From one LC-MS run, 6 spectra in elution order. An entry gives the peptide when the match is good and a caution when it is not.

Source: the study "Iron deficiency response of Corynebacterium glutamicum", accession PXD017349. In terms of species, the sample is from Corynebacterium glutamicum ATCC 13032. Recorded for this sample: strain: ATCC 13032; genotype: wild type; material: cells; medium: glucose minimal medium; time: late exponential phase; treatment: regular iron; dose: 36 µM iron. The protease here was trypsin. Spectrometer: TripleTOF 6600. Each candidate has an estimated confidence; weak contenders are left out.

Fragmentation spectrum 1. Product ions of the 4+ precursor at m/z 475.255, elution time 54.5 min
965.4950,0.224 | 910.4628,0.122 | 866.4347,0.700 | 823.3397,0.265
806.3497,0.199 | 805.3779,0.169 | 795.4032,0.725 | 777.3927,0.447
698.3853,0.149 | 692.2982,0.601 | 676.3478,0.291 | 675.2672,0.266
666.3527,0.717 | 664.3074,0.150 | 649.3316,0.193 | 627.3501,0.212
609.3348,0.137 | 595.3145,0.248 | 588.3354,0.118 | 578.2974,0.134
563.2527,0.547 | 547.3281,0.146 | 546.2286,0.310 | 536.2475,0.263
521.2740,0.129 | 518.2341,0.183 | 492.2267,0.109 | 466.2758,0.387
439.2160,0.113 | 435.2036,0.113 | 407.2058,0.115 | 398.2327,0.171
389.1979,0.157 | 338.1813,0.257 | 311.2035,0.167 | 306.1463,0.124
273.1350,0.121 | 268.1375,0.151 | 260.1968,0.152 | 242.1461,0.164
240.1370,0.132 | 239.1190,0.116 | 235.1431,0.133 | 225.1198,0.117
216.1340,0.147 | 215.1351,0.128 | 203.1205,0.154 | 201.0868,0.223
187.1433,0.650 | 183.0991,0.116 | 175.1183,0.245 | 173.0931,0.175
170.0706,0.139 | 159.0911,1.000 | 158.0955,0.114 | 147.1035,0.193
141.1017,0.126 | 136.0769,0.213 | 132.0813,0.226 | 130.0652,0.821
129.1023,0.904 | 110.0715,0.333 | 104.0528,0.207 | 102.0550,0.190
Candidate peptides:
1. SKLTGTWTLDPAHTEIK	0.90
Fragment ions:
965.4950,0.224 [?] | 910.4628,0.122 [y8] | 866.4347,0.700 [?] | 823.3397,0.265 [?]
806.3497,0.199 [?] | 805.3779,0.169 [?] | 795.4032,0.725 [?] | 777.3927,0.447 [?]
698.3853,0.149 [y6] | 692.2982,0.601 [?] | 676.3478,0.291 [?] | 675.2672,0.266 [?]
666.3527,0.717 [?] | 664.3074,0.150 [?] | 649.3316,0.193 [?] | 627.3501,0.212 [y5]
609.3348,0.137 [y5-H2O] | 595.3145,0.248 [?] | 588.3354,0.118 [b6] | 578.2974,0.134 [?]
563.2527,0.547 [?] | 547.3281,0.146 [?] | 546.2286,0.310 [?] | 536.2475,0.263 [?]
521.2740,0.129 [?] | 518.2341,0.183 [?] | 492.2267,0.109 [?] | 466.2758,0.387 [?]
439.2160,0.113 [?] | 435.2036,0.113 [?] | 407.2058,0.115 [?] | 398.2327,0.171 [?]
389.1979,0.157 [?] | 338.1813,0.257 [?] | 311.2035,0.167 [?] | 306.1463,0.124 [?]
273.1350,0.121 [?] | 268.1375,0.151 [?] | 260.1968,0.152 [y2] | 242.1461,0.164 [?]
240.1370,0.132 [?] | 239.1190,0.116 [?] | 235.1431,0.133 [b5-H2O 2+] | 225.1198,0.117 [?]
216.1340,0.147 [b2] | 215.1351,0.128 [?] | 203.1205,0.154 [?] | 201.0868,0.223 [?]
187.1433,0.650 [?] | 183.0991,0.116 [?] | 175.1183,0.245 [?] | 173.0931,0.175 [?]
170.0706,0.139 [?] | 159.0911,1.000 [immonium W] | 158.0955,0.114 [?] | 147.1035,0.193 [?]
141.1017,0.126 [?] | 136.0769,0.213 [?] | 132.0813,0.226 [?] | 130.0652,0.821 [?]
129.1023,0.904 [y1-H2O] | 110.0715,0.333 [immonium H] | 104.0528,0.207 [?] | 102.0550,0.190 [immonium E]
Apparently also in the isolation window: LQRYDEMVAEAEKYR, 4+, precursor 475.98. Ions: y1 175.1183, y2 338.1813, y3 466.2758, y5 666.3527, y6 795.4032, y7 866.4347

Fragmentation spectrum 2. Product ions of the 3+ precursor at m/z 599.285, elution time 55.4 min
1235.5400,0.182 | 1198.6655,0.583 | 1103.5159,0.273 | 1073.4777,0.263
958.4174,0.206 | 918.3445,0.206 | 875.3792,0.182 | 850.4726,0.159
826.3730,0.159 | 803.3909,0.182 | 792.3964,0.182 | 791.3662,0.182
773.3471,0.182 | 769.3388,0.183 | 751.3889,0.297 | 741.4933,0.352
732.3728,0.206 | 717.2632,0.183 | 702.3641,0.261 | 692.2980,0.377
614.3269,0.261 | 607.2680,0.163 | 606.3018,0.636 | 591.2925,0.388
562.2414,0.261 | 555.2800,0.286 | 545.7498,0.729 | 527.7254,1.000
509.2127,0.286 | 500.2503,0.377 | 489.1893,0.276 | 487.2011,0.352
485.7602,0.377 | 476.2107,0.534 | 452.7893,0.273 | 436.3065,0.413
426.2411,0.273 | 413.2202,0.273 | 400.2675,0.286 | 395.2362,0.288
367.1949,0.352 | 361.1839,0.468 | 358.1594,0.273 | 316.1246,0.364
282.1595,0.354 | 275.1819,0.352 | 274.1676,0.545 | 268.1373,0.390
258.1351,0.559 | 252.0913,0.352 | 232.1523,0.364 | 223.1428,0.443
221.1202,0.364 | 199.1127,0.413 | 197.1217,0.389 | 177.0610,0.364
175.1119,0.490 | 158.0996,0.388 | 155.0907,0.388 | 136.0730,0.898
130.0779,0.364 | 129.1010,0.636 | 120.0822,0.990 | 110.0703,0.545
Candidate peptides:
1. GM(ox)DITVVTTAVTDDEGR	0.90
Fragment ions:
1235.5400,0.182 [?] | 1198.6655,0.583 [?] | 1103.5159,0.273 [?] | 1073.4777,0.263 [?]
958.4174,0.206 [?] | 918.3445,0.206 [?] | 875.3792,0.182 [?] | 850.4726,0.159 [?]
826.3730,0.159 [?] | 803.3909,0.182 [?] | 792.3964,0.182 [?] | 791.3662,0.182 [y7]
773.3471,0.182 [y7-H2O] | 769.3388,0.183 [?] | 751.3889,0.297 [?] | 741.4933,0.352 [?]
732.3728,0.206 [b7] | 717.2632,0.183 [?] | 702.3641,0.261 [?] | 692.2980,0.377 [y6]
614.3269,0.261 [?] | 607.2680,0.163 [?] | 606.3018,0.636 [?] | 591.2925,0.388 [?]
562.2414,0.261 [?] | 555.2800,0.286 [?] | 545.7498,0.729 [?] | 527.7254,1.000 [?]
509.2127,0.286 [?] | 500.2503,0.377 [?] | 489.1893,0.276 [?] | 487.2011,0.352 [?]
485.7602,0.377 [?] | 476.2107,0.534 [y4] | 452.7893,0.273 [?] | 436.3065,0.413 [?]
426.2411,0.273 [?] | 413.2202,0.273 [?] | 400.2675,0.286 [?] | 395.2362,0.288 [?]
367.1949,0.352 [?] | 361.1839,0.468 [y3] | 358.1594,0.273 [?] | 316.1246,0.364 [?]
282.1595,0.354 [?] | 275.1819,0.352 [?] | 274.1676,0.545 [?] | 268.1373,0.390 [?]
258.1351,0.559 [?] | 252.0913,0.352 [?] | 232.1523,0.364 [?] | 223.1428,0.443 [?]
221.1202,0.364 [?] | 199.1127,0.413 [?] | 197.1217,0.389 [?] | 177.0610,0.364 [?]
175.1119,0.490 [?] | 158.0996,0.388 [?] | 155.0907,0.388 [?] | 136.0730,0.898 [?]
130.0779,0.364 [?] | 129.1010,0.636 [?] | 120.0822,0.990 [?] | 110.0703,0.545 [?]

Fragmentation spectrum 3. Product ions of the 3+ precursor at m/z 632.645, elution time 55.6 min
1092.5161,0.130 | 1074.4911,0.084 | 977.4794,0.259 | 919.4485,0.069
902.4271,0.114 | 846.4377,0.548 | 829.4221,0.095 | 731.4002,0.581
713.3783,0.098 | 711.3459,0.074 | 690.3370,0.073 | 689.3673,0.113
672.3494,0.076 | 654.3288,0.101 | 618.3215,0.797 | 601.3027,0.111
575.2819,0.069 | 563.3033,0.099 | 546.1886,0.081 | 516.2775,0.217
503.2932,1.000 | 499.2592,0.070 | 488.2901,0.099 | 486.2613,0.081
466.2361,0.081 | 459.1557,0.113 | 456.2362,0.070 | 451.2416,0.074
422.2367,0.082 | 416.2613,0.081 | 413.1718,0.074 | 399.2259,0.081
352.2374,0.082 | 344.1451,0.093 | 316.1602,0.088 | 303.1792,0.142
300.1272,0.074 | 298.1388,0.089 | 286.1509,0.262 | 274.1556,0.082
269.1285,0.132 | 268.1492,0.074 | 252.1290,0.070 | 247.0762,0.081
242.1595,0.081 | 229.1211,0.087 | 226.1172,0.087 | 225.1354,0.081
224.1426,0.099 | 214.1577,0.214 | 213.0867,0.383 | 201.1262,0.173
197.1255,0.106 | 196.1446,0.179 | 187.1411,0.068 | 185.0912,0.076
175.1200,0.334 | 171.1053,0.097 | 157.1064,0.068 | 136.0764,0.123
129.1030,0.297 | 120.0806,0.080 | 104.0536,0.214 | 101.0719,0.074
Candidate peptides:
1. QLKYSSPDMDLDSLQR	0.99
Fragment ions:
1092.5161,0.130 [y9] | 1074.4911,0.084 [y9-H2O] | 977.4794,0.259 [y8] | 919.4485,0.069 [b8]
902.4271,0.114 [b8-NH3] | 846.4377,0.548 [y7] | 829.4221,0.095 [?] | 731.4002,0.581 [y6]
713.3783,0.098 [?] | 711.3459,0.074 [?] | 690.3370,0.073 [b6-NH3] | 689.3673,0.113 [b6-H2O]
672.3494,0.076 [?] | 654.3288,0.101 [?] | 618.3215,0.797 [y5] | 601.3027,0.111 [y5-NH3]
575.2819,0.069 [?] | 563.3033,0.099 [?] | 546.1886,0.081 [?] | 516.2775,0.217 [b4-NH3]
503.2932,1.000 [y4] | 499.2592,0.070 [?] | 488.2901,0.099 [?] | 486.2613,0.081 [y4-NH3]
466.2361,0.081 [?] | 459.1557,0.113 [internal PDMD] | 456.2362,0.070 [?] | 451.2416,0.074 [?]
422.2367,0.082 [?] | 416.2613,0.081 [y3] | 413.1718,0.074 [?] | 399.2259,0.081 [?]
352.2374,0.082 [b3-H2O] | 344.1451,0.093 [internal DLD] | 316.1602,0.088 [?] | 303.1792,0.142 [y2]
300.1272,0.074 [?] | 298.1388,0.089 [?] | 286.1509,0.262 [y2-NH3] | 274.1556,0.082 [?]
269.1285,0.132 [?] | 268.1492,0.074 [?] | 252.1290,0.070 [?] | 247.0762,0.081 [internal DM]
242.1595,0.081 [?] | 229.1211,0.087 [internal DL] | 226.1172,0.087 [?] | 225.1354,0.081 [?]
224.1426,0.099 [b2-H2O] | 214.1577,0.214 [a2] | 213.0867,0.383 [internal PD] | 201.1262,0.173 [internal SL]
197.1255,0.106 [?] | 196.1446,0.179 [?] | 187.1411,0.068 [?] | 185.0912,0.076 [internal SP]
175.1200,0.334 [y1] | 171.1053,0.097 [?] | 157.1064,0.068 [?] | 136.0764,0.123 [immonium Y]
129.1030,0.297 [?] | 120.0806,0.080 [?] | 104.0536,0.214 [immonium M] | 101.0719,0.074 [a1]

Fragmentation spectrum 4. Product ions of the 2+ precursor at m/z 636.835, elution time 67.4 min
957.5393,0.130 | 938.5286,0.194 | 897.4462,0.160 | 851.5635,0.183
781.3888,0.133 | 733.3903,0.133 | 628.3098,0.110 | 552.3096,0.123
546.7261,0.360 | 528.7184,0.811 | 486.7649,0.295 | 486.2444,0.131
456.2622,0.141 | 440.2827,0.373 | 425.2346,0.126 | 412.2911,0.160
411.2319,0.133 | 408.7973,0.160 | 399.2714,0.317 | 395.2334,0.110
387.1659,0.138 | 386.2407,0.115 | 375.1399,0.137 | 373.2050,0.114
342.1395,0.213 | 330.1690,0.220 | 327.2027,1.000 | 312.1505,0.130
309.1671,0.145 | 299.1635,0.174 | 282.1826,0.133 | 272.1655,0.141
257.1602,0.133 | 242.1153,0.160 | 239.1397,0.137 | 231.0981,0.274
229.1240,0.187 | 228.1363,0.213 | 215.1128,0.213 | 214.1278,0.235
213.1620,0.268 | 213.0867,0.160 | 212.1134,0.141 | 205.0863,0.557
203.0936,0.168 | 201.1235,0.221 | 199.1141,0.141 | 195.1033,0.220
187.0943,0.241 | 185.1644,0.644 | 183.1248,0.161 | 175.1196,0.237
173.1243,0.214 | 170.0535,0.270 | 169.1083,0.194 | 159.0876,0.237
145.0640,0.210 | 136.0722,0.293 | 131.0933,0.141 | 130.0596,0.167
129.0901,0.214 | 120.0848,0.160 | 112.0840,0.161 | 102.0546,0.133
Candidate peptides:
1. LVNIVETEAVDA	0.90
Fragment ions:
957.5393,0.130 [?] | 938.5286,0.194 [?] | 897.4462,0.160 [?] | 851.5635,0.183 [?]
781.3888,0.133 [?] | 733.3903,0.133 [?] | 628.3098,0.110 [?] | 552.3096,0.123 [?]
546.7261,0.360 [?] | 528.7184,0.811 [?] | 486.7649,0.295 [?] | 486.2444,0.131 [?]
456.2622,0.141 [?] | 440.2827,0.373 [b4] | 425.2346,0.126 [?] | 412.2911,0.160 [a4]
411.2319,0.133 [?] | 408.7973,0.160 [?] | 399.2714,0.317 [?] | 395.2334,0.110 [?]
387.1659,0.138 [?] | 386.2407,0.115 [?] | 375.1399,0.137 [?] | 373.2050,0.114 [?]
342.1395,0.213 [?] | 330.1690,0.220 [?] | 327.2027,1.000 [b3] | 312.1505,0.130 [?]
309.1671,0.145 [?] | 299.1635,0.174 [?] | 282.1826,0.133 [?] | 272.1655,0.141 [?]
257.1602,0.133 [?] | 242.1153,0.160 [?] | 239.1397,0.137 [?] | 231.0981,0.274 [?]
229.1240,0.187 [?] | 228.1363,0.213 [?] | 215.1128,0.213 [?] | 214.1278,0.235 [?]
213.1620,0.268 [b2] | 213.0867,0.160 [?] | 212.1134,0.141 [?] | 205.0863,0.557 [?]
203.0936,0.168 [?] | 201.1235,0.221 [?] | 199.1141,0.141 [?] | 195.1033,0.220 [?]
187.0943,0.241 [?] | 185.1644,0.644 [a2] | 183.1248,0.161 [?] | 175.1196,0.237 [?]
173.1243,0.214 [?] | 170.0535,0.270 [?] | 169.1083,0.194 [?] | 159.0876,0.237 [?]
145.0640,0.210 [?] | 136.0722,0.293 [?] | 131.0933,0.141 [?] | 130.0596,0.167 [?]
129.0901,0.214 [?] | 120.0848,0.160 [?] | 112.0840,0.161 [?] | 102.0546,0.133 [immonium E]

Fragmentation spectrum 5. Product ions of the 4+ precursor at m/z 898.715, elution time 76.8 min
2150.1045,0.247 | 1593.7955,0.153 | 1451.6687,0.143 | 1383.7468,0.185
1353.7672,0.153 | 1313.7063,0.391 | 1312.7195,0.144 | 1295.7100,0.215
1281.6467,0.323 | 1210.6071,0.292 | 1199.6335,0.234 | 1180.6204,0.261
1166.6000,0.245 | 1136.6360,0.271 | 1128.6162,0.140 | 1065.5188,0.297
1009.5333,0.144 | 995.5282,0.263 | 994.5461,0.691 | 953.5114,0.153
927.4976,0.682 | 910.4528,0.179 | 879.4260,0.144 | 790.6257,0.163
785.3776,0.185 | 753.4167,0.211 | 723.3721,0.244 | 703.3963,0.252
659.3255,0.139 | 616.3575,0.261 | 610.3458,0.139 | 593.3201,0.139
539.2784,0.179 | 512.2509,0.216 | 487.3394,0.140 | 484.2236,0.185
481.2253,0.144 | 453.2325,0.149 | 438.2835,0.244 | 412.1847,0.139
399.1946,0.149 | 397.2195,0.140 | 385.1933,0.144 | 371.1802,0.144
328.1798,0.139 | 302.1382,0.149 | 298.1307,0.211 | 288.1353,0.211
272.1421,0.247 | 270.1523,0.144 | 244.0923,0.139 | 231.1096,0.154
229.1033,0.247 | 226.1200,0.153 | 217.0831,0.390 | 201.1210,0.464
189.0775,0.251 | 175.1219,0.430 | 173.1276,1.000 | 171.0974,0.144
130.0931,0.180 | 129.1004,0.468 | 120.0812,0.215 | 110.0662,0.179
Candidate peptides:
1. TVSEIATDPALRAEIQDAVNNANATVSHSEAIKR	0.60
Fragment ions:
2150.1045,0.247 [?] | 1593.7955,0.153 [y15-H2O] | 1451.6687,0.143 [?] | 1383.7468,0.185 [y13]
1353.7672,0.153 [?] | 1313.7063,0.391 [?] | 1312.7195,0.144 [y12] | 1295.7100,0.215 [?]
1281.6467,0.323 [?] | 1210.6071,0.292 [?] | 1199.6335,0.234 [?] | 1180.6204,0.261 [y11-H2O]
1166.6000,0.245 [?] | 1136.6360,0.271 [?] | 1128.6162,0.140 [?] | 1065.5188,0.297 [?]
1009.5333,0.144 [y9-NH3] | 995.5282,0.263 [?] | 994.5461,0.691 [?] | 953.5114,0.153 [?]
927.4976,0.682 [y8] | 910.4528,0.179 [?] | 879.4260,0.144 [?] | 790.6257,0.163 [?]
785.3776,0.185 [?] | 753.4167,0.211 [?] | 723.3721,0.244 [?] | 703.3963,0.252 [y6]
659.3255,0.139 [?] | 616.3575,0.261 [?] | 610.3458,0.139 [?] | 593.3201,0.139 [?]
539.2784,0.179 [?] | 512.2509,0.216 [?] | 487.3394,0.140 [y4] | 484.2236,0.185 [?]
481.2253,0.144 [?] | 453.2325,0.149 [?] | 438.2835,0.244 [internal PALR] | 412.1847,0.139 [?]
399.1946,0.149 [b4-H2O] | 397.2195,0.140 [?] | 385.1933,0.144 [?] | 371.1802,0.144 [?]
328.1798,0.139 [?] | 302.1382,0.149 [?] | 298.1307,0.211 [?] | 288.1353,0.211 [?]
272.1421,0.247 [?] | 270.1523,0.144 [b3-H2O] | 244.0923,0.139 [?] | 231.1096,0.154 [?]
229.1033,0.247 [?] | 226.1200,0.153 [?] | 217.0831,0.390 [?] | 201.1210,0.464 [b2]
189.0775,0.251 [?] | 175.1219,0.430 [y1] | 173.1276,1.000 [a2] | 171.0974,0.144 [?]
130.0931,0.180 [?] | 129.1004,0.468 [?] | 120.0812,0.215 [?] | 110.0662,0.179 [?]

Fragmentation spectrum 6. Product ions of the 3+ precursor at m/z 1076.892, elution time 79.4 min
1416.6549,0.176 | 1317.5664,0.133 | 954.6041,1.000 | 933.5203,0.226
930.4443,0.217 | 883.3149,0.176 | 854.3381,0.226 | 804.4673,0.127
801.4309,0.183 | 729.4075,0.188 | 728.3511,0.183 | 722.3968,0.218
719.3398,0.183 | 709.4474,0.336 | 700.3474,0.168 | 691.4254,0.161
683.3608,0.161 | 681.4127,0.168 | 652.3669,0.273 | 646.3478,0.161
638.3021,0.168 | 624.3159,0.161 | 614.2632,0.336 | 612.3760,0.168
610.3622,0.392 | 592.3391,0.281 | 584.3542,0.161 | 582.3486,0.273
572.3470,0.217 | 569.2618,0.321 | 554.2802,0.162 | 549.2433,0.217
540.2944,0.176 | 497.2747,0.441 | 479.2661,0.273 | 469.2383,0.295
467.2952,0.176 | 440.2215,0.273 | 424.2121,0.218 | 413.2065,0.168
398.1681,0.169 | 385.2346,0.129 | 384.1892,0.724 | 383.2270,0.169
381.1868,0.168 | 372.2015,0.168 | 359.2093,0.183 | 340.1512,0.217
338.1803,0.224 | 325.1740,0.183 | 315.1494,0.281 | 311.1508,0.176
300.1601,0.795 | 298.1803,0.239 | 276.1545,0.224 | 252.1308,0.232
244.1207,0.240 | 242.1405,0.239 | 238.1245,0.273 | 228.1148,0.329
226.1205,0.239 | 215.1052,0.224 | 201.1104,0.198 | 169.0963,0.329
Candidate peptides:
1. ADLLKEMESSTGTAPASTGAENLPAGSALLVVK	0.60
Fragment ions:
1416.6549,0.176 [b14-H2O] | 1317.5664,0.133 [?] | 954.6041,1.000 [y10] | 933.5203,0.226 [y20 2+]
930.4443,0.217 [b8] | 883.3149,0.176 [?] | 854.3381,0.226 [?] | 804.4673,0.127 [?]
801.4309,0.183 [b7] | 729.4075,0.188 [?] | 728.3511,0.183 [?] | 722.3968,0.218 [?]
719.3398,0.183 [?] | 709.4474,0.336 [?] | 700.3474,0.168 [?] | 691.4254,0.161 [?]
683.3608,0.161 [?] | 681.4127,0.168 [?] | 652.3669,0.273 [b6-H2O] | 646.3478,0.161 [?]
638.3021,0.168 [?] | 624.3159,0.161 [?] | 614.2632,0.336 [?] | 612.3760,0.168 [?]
610.3622,0.392 [?] | 592.3391,0.281 [?] | 584.3542,0.161 [?] | 582.3486,0.273 [?]
572.3470,0.217 [?] | 569.2618,0.321 [?] | 554.2802,0.162 [?] | 549.2433,0.217 [?]
540.2944,0.176 [?] | 497.2747,0.441 [?] | 479.2661,0.273 [?] | 469.2383,0.295 [?]
467.2952,0.176 [?] | 440.2215,0.273 [?] | 424.2121,0.218 [?] | 413.2065,0.168 [?]
398.1681,0.169 [?] | 385.2346,0.129 [?] | 384.1892,0.724 [?] | 383.2270,0.169 [?]
381.1868,0.168 [?] | 372.2015,0.168 [?] | 359.2093,0.183 [?] | 340.1512,0.217 [?]
338.1803,0.224 [?] | 325.1740,0.183 [?] | 315.1494,0.281 [?] | 311.1508,0.176 [?]
300.1601,0.795 [b3] | 298.1803,0.239 [?] | 276.1545,0.224 [?] | 252.1308,0.232 [?]
244.1207,0.240 [?] | 242.1405,0.239 [?] | 238.1245,0.273 [?] | 228.1148,0.329 [?]
226.1205,0.239 [?] | 215.1052,0.224 [?] | 201.1104,0.198 [?] | 169.0963,0.329 [?]